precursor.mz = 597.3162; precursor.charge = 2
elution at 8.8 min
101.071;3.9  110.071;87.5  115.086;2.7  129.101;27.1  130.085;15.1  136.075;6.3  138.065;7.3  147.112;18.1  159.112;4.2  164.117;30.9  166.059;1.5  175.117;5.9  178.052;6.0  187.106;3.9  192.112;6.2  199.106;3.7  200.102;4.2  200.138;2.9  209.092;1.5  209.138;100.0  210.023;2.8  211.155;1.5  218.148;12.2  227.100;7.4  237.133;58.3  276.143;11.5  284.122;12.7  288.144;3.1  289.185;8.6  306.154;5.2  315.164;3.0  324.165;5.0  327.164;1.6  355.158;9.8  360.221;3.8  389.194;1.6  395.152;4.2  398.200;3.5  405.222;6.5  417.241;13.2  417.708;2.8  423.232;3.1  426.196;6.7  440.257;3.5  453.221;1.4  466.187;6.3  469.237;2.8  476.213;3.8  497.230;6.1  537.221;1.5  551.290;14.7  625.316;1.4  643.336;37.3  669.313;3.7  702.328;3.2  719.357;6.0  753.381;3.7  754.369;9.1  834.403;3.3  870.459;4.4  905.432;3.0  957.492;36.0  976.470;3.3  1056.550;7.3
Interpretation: HVSVQPEGAAAK [0.99]
Modifications: none; Calculated monoisotopic mass: 1192.6200 Da; Mass error: -1.8 ppm; Share of listed intensity explained: 82%; Backbone bonds with an ion: 10 of 11; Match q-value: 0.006; Protein's organism: Streptomyces coelicolor; Neutral mass: 1192.618 Da
Peak assignments:
- 101.07: imm Q
- 110.07: imm H
- 129.10: y1-H2O
- 130.09: y1-NH3
- 147.11: y1
- 159.11: int. VS-CO
- 187.11: int. VS
- 199.11: int. PE-CO
- 200.10: int. GAA
- 200.14: y2-H2O
- 209.09: int. PE-H2O
- 209.14: a2
- 218.15: y2
- 227.10: int. PE
- 237.13: b2
- 284.12: int. PEG
- 289.19: y3
- 306.15: b3-H2O
- 315.16: int. SVQ
- 324.17: b3
- 355.16: int. QPE
- 360.22: y4
- 389.19: b7++
- 405.22: b4-H2O
- 417.24: y5
- 417.71: b8++
- 423.23: b4
- 426.20: int. PEGAA
- 453.22: b9++
- 497.23: int. PEGAAA
- 551.29: b5
- 643.34: y7
- 753.38: y8-H2O
- 754.37: y8-NH3
- 834.40: b8
- 870.46: y9
- 905.43: b9
- 957.49: y10
- 976.47: b10
- 1056.55: y11

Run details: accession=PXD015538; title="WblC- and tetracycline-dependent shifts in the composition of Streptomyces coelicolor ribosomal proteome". Sampled organism(s): Streptomyces coelicolor A3(2). YEME cultures treated with 0.25 µg/ml tetracycline for 2 h; 70S ribosomes purified by sucrose gradient, urea denatured, reduced, alkylated, trypsin digested, C18 cleaned; nanoLC C18 100 min gradient, Q Exactive HCD, label-free quantification in MaxQuant. Cleavage enzyme: trypsin. The mass spectrometer used was Q Exactive, with HCD as the fragmentation method.